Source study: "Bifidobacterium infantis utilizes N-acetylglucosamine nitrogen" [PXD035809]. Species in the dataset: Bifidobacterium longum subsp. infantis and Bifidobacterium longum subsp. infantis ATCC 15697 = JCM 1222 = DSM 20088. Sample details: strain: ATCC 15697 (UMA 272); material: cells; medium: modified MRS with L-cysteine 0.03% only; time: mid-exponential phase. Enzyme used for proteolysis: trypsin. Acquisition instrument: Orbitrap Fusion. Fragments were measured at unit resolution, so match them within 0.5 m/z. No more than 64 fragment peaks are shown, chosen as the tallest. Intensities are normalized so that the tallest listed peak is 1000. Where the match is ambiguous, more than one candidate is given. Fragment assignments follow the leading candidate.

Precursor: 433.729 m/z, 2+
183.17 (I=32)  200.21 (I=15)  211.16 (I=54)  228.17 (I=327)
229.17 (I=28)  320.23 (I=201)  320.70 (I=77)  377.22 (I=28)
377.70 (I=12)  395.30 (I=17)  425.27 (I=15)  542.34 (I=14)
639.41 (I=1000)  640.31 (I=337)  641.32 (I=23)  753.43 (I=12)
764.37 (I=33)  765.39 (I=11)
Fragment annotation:
200.21 a2
211.16 b2-NH3
228.17 b2
320.23 y2-H2O or y5++
395.30 y3
639.41 y5
640.31 y5 isotope
Shortlist:
#1 INPFGYR	0.99
Mods: none
Elemental formula: C41H59N11O10
Explained intensity: 87%
Backbone bonds with an ion: 2 of 6
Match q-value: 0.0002
Species: Bifidobacterium longum
Measured neutral mass: 865.443 Da
Order not shown by the fragments: I1-N2, P3-F4, G5-R7